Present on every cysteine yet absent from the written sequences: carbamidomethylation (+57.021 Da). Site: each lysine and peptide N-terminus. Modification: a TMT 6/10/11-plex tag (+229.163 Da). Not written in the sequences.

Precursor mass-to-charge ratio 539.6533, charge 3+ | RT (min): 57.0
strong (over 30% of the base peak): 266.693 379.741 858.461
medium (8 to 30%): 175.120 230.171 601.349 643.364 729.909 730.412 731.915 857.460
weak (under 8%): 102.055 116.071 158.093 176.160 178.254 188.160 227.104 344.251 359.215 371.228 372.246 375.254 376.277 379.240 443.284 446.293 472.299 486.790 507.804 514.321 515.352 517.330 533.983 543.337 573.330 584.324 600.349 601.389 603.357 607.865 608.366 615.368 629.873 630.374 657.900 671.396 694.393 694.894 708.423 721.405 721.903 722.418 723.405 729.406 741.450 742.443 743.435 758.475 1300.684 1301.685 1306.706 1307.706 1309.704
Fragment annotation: y1 at 175.120; y8(2+) at 573.330; y9(2+) at 629.873; b1 at 359.215; b2 at 472.299; b3 at 543.337; b4 at 671.396; b6 at 857.460; b7(2+) at 607.865; y1-NH3 at 158.093; precursor-NH3(3+) at 533.983; imm. E at 102.055; whole tag at 230.171; y9(2+) iso1 at 630.374
First choice: ELAQGEKVER - very high
Modifications: only the fixed ones
Formula: C64[13C]8H123N17[15N]2O22
Monoisotopic mass: 1615.9299 Da
Share of listed intensity explained: 21%
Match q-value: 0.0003
Species: Desulfitobacterium hafniense
Neutral mass: 1615.938 Da
Stretches of unproven order: G5-E6, V8-E9

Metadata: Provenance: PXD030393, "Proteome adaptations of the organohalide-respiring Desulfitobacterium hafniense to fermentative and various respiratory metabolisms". Source species: Desulfitobacterium hafniense DCB-2. Peptides were produced with trypsin as the protease. Instrument: Orbitrap Fusion Lumos (fragmentation by HCD).